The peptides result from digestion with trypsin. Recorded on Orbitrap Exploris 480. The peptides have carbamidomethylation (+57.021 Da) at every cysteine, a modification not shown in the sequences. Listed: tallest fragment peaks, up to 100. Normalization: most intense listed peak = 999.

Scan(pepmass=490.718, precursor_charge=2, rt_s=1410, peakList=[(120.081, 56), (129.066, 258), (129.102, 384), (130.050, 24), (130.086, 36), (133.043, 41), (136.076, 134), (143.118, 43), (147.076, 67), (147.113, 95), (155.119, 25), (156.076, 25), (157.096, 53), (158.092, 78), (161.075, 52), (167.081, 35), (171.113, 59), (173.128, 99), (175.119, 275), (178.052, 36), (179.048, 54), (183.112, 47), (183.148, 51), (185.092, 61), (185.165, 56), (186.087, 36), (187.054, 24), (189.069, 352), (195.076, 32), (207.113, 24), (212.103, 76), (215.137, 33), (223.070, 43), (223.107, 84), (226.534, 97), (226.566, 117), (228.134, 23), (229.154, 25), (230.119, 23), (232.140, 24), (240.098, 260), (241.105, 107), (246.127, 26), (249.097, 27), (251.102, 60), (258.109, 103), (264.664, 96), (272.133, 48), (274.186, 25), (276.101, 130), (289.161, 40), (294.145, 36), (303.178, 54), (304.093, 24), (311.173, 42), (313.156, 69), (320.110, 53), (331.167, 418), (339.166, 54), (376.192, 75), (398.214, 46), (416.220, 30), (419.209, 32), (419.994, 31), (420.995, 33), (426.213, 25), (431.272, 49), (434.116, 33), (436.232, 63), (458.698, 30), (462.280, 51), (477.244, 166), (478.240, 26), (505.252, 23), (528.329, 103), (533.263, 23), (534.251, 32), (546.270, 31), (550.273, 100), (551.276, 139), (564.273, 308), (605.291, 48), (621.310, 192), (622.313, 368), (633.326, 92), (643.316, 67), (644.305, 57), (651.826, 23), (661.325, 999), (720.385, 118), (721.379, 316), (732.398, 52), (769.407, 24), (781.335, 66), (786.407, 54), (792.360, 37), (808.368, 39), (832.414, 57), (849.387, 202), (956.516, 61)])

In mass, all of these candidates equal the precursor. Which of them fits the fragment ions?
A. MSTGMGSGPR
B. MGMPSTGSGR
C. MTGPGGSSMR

Option B. The b and y ion matches total 3 for A, 11 for B and 2 for C.

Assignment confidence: 0.98
Assignments: 158.09 [y1-NH3], 161.08 [a2], 175.12 [y1], 189.07 [b2], 230.12 [y5-H2O^2+], 232.14 [y2], 320.11 [b3], 331.17 [y7^2+], 376.19 [y4], 477.24 [y5], 564.27 [y6], 643.32 [y7-H2O], 644.31 [y7-NH3], 661.33 [y7], 792.36 [y8], 849.39 [y9]